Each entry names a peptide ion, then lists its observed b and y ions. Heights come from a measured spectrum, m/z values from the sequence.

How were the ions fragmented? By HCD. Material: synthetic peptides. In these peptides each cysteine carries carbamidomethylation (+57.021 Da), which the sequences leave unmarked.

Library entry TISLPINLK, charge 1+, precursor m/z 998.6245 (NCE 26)
{215.1390, 5} b2
{302.1711, 4} b3
{374.2398, 15} y3
{512.3079, 4} b5
{584.3766, 100} y5
{697.4607, 12} y6
{739.4349, 4} b7
{784.4927, 27} y7
{852.5189, 12} b8

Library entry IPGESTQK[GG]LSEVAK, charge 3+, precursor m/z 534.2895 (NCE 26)
{147.1128, 4} y1
{211.1441, 4} b2
{218.1499, 5} y2
{317.2183, 3} y3
{397.2082, 2} b4
{444.7611, 6} y7^2
{446.2609, 3} y4
{478.2458, 7} b8^2
{508.7904, 1} y8^2
{533.2930, 26} y5
{534.7878, 4} b9^2
{559.3142, 1} y9^2
{585.2878, 1} b6
{602.8303, 3} y10^2
{646.3770, 22} y6
{667.3515, 2} y11^2
{692.3594, 1} b12^2
{695.8622, 20} y12^2
{713.3464, 5} b7
{744.3887, 100} y13^2
{888.5149, 8} y7
{955.4843, 2} b8

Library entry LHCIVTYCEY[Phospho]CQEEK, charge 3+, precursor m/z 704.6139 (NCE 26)
{147.1128, 15} y1
{251.1503, 11} b2
{276.1554, 14} y2
{362.6942, 13} b6^2
{405.1980, 11} y3
{411.1809, 15} b3
{444.2258, 11} b7^2
{468.6621, 4} y6^2
{524.2650, 21} b4
{533.1833, 4} y7^2
{533.2566, 8} y4
{613.1987, 100} y8^2
{623.3334, 42} b5
{693.2872, 39} y5
{694.7303, 32} y9^2
{724.3810, 50} b6
{745.2542, 11} y10^2
{887.4444, 35} b7
{936.3169, 70} y6
{1065.3595, 58} y7
{1176.5176, 5} b9
{1225.3901, 44} y8
{1388.4535, 3} y9

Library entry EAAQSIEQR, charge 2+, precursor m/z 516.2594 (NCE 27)
{175.1190, 8} y1
{201.0870, 20} b2
{272.1241, 6} b3
{303.1775, 20} y2
{380.7010, 11} y6^2
{400.1827, 4} b4
{416.2196, 10} y7^2
{432.2201, 48} y3
{451.7382, 2} y8^2
{487.2147, 2} b5
{545.3042, 29} y4
{632.3362, 100} y5
{760.3948, 25} y6
{831.4319, 24} y7
{902.4690, 2} y8

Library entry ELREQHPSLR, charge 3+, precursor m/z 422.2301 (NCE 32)
{175.1190, 10} y1
{236.6475, 40} y4^2
{288.2030, 5} y2
{305.1770, 3} y5^2
{375.2350, 25} y3
{397.2012, 7} b6^2
{399.2350, 4} b3
{472.2878, 100} y4
{511.7781, 3} y8^2
{528.2776, 9} b4
{568.3202, 3} y9^2
{609.3467, 3} y5
{656.3362, 33} b5
{793.3951, 11} b6

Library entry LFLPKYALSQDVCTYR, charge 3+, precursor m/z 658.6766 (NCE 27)
{175.1190, 6} y1
{261.1598, 100} b2
{300.1339, 5} y4^2
{338.1823, 6} y2
{349.6682, 5} y5^2
{374.2438, 15} b3
{417.2496, 1} b7^2
{439.2299, 13} y3
{471.2109, 3} y7^2
{473.7917, 1} b8^2
{514.7269, 4} y8^2
{517.3077, 1} b9^2
{599.2606, 53} y4
{638.8505, 3} b11^2
{698.3290, 28} y5
{752.3666, 8} y12^2
{762.4549, 1} b6
{800.8931, 82} y13^2
{813.3560, 47} y6
{833.4920, 11} b7
{857.4351, 44} y14^2
{930.9693, 9} y15^2
{941.4146, 15} y7
{946.5760, 9} b8
{1028.4465, 20} y8
{1033.6080, 3} b9
{1141.5306, 5} y9
{1212.5677, 6} y10
{1276.6936, 5} b11
{1375.6311, 9} y11

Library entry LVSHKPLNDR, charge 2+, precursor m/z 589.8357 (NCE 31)
{175.1190, 19} y1
{213.1598, 4} b2
{437.2507, 10} b4
{440.2434, 17} y7^2
{483.7594, 40} y8^2
{533.2936, 10} y9^2
{565.3456, 25} b5
{614.3256, 100} y5
{742.4206, 32} y6
{879.4796, 8} y7
{966.5115, 21} y8
{1004.5524, 7} b9

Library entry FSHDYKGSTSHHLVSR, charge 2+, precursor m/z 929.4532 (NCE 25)
{175.1190, 8} y1
{262.1510, 17} y2
{361.2194, 12} y3
{372.1666, 14} b3
{474.3035, 10} y4
{487.1936, 57} b4
{611.3624, 23} y5
{650.2569, 38} b5
{686.3600, 24} y12^2
{743.8735, 20} y13^2
{748.4213, 16} y6
{778.3519, 38} b6
{812.4030, 100} y14^2
{835.4533, 7} y7
{855.9189, 19} y15^2
{922.4053, 10} b8
{936.5010, 16} y8
{1023.5330, 18} y9
{1080.5544, 87} y10
{1208.6494, 33} y11
{1247.5439, 11} b11
{1371.7128, 41} y12
{1384.6029, 8} b12
{1486.7397, 9} y13
{1596.7554, 8} b14

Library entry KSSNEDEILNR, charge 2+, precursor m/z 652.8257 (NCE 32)
{175.1190, 22} y1
{216.1343, 16} b2
{289.1619, 16} y2
{303.1663, 6} b3
{402.2459, 26} y3
{417.2092, 2} b4
{515.3300, 24} y4
{546.2518, 4} b5
{661.2787, 13} b6
{759.3995, 39} y6
{790.3214, 6} b7
{888.4421, 24} y7
{903.4054, 7} b8
{1002.4850, 20} y8
{1016.4895, 4} b9
{1089.5171, 57} y9
{1130.5323, 2} b10
{1176.5491, 100} y10

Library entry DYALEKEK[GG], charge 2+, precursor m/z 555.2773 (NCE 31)
{261.1557, 16} y1
{279.0975, 100} b2
{350.1347, 57} b3
{380.7136, 4} y5^2
{390.1983, 14} y2
{416.2322, 3} y6^2
{463.2187, 4} b4
{497.7638, 2} y7^2
{518.2933, 44} y3
{592.2613, 1} b5
{647.3359, 68} y4
{760.4199, 75} y5
{831.4570, 100} y6
{849.3989, 7} b7

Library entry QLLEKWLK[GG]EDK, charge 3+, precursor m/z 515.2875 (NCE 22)
{147.1128, 12} y1
{242.1499, 2} b2
{262.1397, 15} y2
{306.6894, 5} b5^2
{317.1638, 9} y4^2
{373.7058, 19} y5^2
{391.1823, 18} y3
{399.7291, 16} b6^2
{456.2711, 8} b7^2
{466.7455, 27} y6^2
{577.3400, 14} b8^2
{612.3715, 47} b5
{633.3203, 100} y4
{641.8613, 7} b9^2
{699.3748, 16} b10^2
{746.4043, 31} y5
{798.4509, 46} b6
{911.5349, 8} b7
{932.4836, 11} y6